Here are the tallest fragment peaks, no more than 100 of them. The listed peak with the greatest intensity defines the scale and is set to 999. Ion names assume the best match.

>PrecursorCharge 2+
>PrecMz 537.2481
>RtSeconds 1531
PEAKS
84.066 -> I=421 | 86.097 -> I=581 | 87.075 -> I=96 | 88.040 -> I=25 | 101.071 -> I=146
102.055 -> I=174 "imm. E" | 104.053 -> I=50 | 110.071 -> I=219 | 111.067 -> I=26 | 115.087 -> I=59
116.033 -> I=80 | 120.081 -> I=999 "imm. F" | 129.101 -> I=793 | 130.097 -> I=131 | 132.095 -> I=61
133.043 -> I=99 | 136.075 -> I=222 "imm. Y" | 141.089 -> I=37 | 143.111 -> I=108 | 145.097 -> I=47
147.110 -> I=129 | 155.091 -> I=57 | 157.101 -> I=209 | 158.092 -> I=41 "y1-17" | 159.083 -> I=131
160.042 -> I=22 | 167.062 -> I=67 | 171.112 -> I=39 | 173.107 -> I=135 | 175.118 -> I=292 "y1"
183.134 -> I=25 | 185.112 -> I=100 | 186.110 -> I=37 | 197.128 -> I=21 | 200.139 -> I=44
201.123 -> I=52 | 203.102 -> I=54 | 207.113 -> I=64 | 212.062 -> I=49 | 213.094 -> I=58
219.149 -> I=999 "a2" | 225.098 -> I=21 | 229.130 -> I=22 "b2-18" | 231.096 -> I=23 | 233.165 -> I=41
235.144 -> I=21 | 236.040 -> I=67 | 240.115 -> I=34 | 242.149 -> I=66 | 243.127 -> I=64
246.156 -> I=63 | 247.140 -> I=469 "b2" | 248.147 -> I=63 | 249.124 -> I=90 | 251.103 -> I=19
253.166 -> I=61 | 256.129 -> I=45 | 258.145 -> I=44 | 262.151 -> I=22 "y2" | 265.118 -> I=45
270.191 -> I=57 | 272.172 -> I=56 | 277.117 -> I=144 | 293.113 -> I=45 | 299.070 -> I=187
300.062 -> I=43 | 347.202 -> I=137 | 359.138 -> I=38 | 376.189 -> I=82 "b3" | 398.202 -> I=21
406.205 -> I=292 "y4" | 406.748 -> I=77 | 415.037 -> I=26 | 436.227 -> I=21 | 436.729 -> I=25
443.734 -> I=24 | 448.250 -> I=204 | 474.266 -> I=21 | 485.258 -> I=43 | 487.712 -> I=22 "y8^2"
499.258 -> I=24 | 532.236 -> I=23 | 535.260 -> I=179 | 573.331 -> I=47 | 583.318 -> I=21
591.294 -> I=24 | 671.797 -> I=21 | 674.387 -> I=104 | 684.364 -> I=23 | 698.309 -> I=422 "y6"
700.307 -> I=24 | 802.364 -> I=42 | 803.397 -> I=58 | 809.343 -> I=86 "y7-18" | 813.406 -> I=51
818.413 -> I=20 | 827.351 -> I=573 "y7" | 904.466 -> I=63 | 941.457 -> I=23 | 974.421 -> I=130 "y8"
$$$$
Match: VFEYEGSSR (0.99)
Modifications: none
Monoisotopic mass: 1072.4825 Da
Precursor error: -0.8 ppm
Matched intensity: 41%
Observed mass: 1072.482 Da
Order taken from the database: Y4-E5, G6-S7

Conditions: The material is from Musa AAB Group. Conditions of this sample: material: fruit pulp; extract: phenol extraction, ammonium acetate precipitation, tryptic digest. The protein sample was treated with trypsin for digestion. Mass spectrometer: Q Exactive.